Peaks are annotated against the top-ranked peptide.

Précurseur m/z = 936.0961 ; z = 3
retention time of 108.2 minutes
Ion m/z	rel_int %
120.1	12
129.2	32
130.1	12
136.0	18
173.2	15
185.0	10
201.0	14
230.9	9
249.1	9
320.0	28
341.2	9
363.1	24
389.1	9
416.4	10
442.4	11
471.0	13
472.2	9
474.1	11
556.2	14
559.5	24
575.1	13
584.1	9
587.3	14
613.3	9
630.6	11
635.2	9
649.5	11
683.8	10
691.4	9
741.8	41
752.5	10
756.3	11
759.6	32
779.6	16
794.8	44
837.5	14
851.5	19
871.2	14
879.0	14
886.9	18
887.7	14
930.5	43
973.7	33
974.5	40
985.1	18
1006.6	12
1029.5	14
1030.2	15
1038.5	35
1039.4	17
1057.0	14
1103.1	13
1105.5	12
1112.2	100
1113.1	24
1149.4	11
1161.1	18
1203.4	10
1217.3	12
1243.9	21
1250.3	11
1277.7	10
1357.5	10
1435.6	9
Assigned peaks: immonium F = 120.1, immonium Y = 136.0, b2 = 173.2, b3 = 320.0, b4 = 471.0, a5 = 556.2, b5 = 584.1, y20 3+ = 741.8, y13 2+ = 759.6, y21 3+ = 779.6, y14 2+ = 794.8, y15 2+ = 851.5, y16 2+ = 886.9, y18 2+ = 974.5, y19 2+ = 1038.5, y20-H2O 2+ = 1103.1, b10 = 1105.5, y20 2+ = 1112.2
Suggested sequence: DGFC[Trioxidation]LFESSAIAHYVGNDELRGTTR
Conf.: 0.90
Calculated monoisotopic mass: 2805.2664 Da
Precursor mass error: +0.0 ppm
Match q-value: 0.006

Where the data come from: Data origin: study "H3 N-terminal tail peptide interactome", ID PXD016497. The sample under study is from Xenopus laevis. Recorded for this sample: material: egg extract; extract: biotinylated H3.3 N-terminal tail peptide pull-down, streptavidin beads. Cleavage enzyme: trypsin. Measured on Orbitrap Fusion (HCD). Fragments were measured at unit resolution, so match them within 0.5 m/z.